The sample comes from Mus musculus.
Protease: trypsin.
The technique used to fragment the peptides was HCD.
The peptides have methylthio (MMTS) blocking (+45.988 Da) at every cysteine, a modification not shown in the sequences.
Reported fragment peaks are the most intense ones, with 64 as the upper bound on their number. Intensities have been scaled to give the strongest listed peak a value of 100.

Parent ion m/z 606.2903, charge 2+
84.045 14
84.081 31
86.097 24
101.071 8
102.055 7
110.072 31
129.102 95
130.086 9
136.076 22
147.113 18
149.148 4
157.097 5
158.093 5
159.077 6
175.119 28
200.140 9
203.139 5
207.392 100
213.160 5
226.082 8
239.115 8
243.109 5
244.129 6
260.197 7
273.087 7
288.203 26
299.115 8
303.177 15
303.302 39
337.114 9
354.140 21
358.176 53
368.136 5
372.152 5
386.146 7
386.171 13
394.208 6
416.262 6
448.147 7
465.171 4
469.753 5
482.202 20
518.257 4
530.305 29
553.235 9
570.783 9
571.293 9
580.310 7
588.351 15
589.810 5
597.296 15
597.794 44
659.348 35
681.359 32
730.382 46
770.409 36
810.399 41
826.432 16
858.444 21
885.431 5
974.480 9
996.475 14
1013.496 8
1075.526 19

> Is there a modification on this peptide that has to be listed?
Yes, the peptide has cyclisation to pyroglutamate on the N-terminus.

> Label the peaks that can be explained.
175.119,y1 +R
303.177,y2 +Q
416.262,y3 +L
530.305,y4 +N
659.348,y5 +E
730.382,y6 +A
858.444,y7 +Q
226.082,b2 +(pyro)-QN
354.140,b3 +Q
482.202,b4 +Q
553.235,b5 +A
158.093,y1-NH3
337.114,b3-NH3
465.171,b4-NH3
84.045,a1
86.097,imm(L/I)
101.071,imm(Q)
102.055,imm(E)

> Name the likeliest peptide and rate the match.
(pyro)-QNQQAENLQR
Match confidence: very strong, 99%